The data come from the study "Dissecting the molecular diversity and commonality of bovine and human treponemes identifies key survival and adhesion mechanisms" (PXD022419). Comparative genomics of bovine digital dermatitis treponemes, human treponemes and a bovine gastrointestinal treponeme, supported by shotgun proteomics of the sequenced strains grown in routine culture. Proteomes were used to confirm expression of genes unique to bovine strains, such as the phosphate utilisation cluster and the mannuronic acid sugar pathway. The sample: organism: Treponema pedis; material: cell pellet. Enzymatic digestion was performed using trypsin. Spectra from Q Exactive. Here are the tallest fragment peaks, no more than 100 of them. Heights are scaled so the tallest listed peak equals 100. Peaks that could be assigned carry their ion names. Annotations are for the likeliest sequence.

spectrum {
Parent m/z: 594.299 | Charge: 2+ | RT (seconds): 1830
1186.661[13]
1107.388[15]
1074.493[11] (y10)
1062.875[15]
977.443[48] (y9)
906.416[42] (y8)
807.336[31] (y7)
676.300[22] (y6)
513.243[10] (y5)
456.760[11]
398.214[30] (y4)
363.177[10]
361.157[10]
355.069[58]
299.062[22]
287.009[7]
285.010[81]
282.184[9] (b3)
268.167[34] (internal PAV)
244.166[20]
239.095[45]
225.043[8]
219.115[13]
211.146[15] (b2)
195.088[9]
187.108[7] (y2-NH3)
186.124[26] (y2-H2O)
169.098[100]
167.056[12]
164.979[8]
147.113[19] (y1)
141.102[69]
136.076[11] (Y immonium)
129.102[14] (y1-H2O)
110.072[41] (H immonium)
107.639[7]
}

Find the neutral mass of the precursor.
A neutral mass of 1186.583 Da follows from (m/z − 1.00728) × 2.

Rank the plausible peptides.
IPAVMYDGHGK, 0.99

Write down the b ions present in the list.
b2 and b3.

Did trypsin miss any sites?
Missed sites: 0.

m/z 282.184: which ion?
m/z 282.184 is assigned as b3, that is, the first 3 residues (IPA), charge 1+.